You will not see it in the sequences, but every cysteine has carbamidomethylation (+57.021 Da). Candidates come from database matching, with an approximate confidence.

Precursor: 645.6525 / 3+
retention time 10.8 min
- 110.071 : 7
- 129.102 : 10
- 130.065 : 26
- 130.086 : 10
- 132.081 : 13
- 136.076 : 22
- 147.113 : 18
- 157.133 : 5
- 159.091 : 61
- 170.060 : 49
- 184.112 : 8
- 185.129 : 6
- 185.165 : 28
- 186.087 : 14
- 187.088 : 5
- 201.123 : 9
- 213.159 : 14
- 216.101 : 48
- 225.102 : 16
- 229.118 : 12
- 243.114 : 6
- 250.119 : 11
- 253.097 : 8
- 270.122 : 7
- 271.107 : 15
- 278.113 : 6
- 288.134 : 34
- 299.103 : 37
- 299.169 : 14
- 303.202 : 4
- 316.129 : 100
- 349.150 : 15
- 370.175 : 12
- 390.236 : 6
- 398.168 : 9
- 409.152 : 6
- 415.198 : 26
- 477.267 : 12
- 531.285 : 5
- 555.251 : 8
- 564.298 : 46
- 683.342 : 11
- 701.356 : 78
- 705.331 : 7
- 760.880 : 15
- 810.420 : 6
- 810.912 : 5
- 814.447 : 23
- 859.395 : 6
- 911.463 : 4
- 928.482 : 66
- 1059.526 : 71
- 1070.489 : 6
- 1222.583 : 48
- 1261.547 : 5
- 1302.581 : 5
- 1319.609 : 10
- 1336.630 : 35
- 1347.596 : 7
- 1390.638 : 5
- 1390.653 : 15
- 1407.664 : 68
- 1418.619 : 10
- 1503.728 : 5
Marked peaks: 147.113 -> y1 +K, 303.202 -> y3 +GV, 390.236 -> y4 +S, 477.267 -> y5 +S, 564.298 -> y6 +S, 701.356 -> y7 +H, 814.447 -> y8 +I, 928.482 -> y9 +N, 1059.526 -> y10 +M, 1222.583 -> y11 +Y, 1336.630 -> y12 +N, 1407.664 -> y13 +A, 760.880 -> y14^2 +I, 810.420 -> y15^2 +V, 316.129 -> b2 +WE, 415.198 -> b3 +V, 129.102 -> y1-H2O, 130.086 -> y1-NH3, 683.342 -> y7-H2O, 911.463 -> y9-NH3, 1319.609 -> y12-NH3, 1390.638 -> y13-NH3, 1503.728 -> y14-NH3, 859.395 -> b7-NH3, 288.134 -> a2, 157.133 -> internal IA-CO, 185.129 -> internal IA, 185.165 -> internal VI-CO, 186.087 -> internal AN, 201.123 -> internal EV-CO, 213.159 -> internal VI, 229.118 -> internal EV, 250.119 -> internal NY-CO, 278.113 -> internal NY, 299.169 -> internal IAN, 349.150 -> internal ANY, 409.152 -> internal NYM, 110.071 -> imm. H, 136.076 -> imm. Y, 159.091 -> imm. W
Top hit: WEVIANYMNIHSSSGVK (99%)
Mods: none | Formula: C86H131N23O26S | Calculated monoisotopic mass: 1933.9356 Da | Stretches of unproven order: W1-E2, G15-V16

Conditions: Digested with trypsin. The peptides were measured on Orbitrap Fusion Lumos.